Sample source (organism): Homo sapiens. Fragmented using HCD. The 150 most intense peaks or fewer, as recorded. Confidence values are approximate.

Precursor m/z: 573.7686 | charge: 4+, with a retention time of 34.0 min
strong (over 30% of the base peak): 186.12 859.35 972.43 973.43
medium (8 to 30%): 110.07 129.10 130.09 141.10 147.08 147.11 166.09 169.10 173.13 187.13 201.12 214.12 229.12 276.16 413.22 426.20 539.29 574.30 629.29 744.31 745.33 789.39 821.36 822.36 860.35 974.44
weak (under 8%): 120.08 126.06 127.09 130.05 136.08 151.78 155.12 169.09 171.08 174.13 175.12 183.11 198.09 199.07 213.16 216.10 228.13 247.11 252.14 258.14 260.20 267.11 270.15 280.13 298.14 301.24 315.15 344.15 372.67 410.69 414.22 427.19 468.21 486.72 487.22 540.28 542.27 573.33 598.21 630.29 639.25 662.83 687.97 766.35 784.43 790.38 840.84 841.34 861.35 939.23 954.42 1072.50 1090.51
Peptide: C[Carbamidomethyl]GTSRGKNVC[Carbamidomethyl]TVLDDSEHEK (probable, 90%)
Modifications: carbamidomethylation on C1 and carbamidomethylation on C10
Precursor mass error: +8.0 ppm
Bonds covered: 7 of 19
Annotated peaks:
imm. H: 110.07
y1-H2O: 129.10
y1-NH3: 130.09
y1: 147.11
y2-H2O: 258.14
y2: 276.16
y5 2+: 315.15
internal LDD: 344.15
y6 2+: 372.67
y3: 413.22
y3 iso1: 414.22
y8 2+: 486.72
y8 2+ iso1: 487.22
y5: 629.29
y5 iso1: 630.29
y6: 744.31
b14-NH3 2+: 766.35
y7-H2O: 841.34
y7: 859.35
y7 iso1: 860.35
y7 iso2: 861.35
y8-H2O: 954.42
y8: 972.43
y8 iso1: 973.43
y8 iso2: 974.44